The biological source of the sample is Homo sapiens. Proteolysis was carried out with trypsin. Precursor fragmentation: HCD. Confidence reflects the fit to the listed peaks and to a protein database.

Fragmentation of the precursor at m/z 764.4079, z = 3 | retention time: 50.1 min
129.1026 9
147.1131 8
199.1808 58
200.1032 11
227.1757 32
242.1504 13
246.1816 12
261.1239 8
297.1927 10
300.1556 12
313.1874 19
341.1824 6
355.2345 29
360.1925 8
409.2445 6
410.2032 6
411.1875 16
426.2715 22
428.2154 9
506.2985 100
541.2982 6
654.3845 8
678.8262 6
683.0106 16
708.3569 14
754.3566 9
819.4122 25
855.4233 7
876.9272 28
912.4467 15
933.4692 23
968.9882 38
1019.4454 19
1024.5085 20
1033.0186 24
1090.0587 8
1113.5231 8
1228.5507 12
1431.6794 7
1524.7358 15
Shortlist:
* ILQALDLPAKDSNGFSDPYVK [firm, 99%]
Mods: none | Molecular formula: C104H163N25O33 | Precursor mass error: +7.6 ppm | Share of listed intensity explained: 88% | From protein: Synaptotagmin-3 (SYT3, Q9BQG1) | Precursor neutral mass: 2290.202 Da | Order not shown by the fragments: P8-A9, S12-N13, S16-D17
Assigned peaks: 506.2985 -> y4; 199.1808 -> a2; 968.9882 -> y18^2; 227.1757 -> b2; 355.2345 -> b3; 876.9272 -> y16^2; 819.4122 -> y15^2; 1033.0186 -> y19^2; 933.4692 -> y17^2; 426.2715 -> b4; 1024.5085 -> y19-NH3^2; 313.1874 -> int LQA; 912.4467 -> y8; 1524.7358 -> y14; 708.3569 -> y6; 242.1504 -> int LQ; 246.1816 -> y2; 300.1556 -> int ALD; 1228.5507 -> y11; 200.1032 -> int QA; 297.1927 -> int PAK; 428.2154 -> y7^2; 129.1026 -> y1-H2O; 754.3566 -> y14-NH3^2; 654.3845 -> b6; 1113.5231 -> y10; 261.1239 -> int PY; 147.1131 -> y1; 360.1925 -> int PYV; 855.4233 -> y7; 409.2445 -> y3; 678.8262 -> y12^2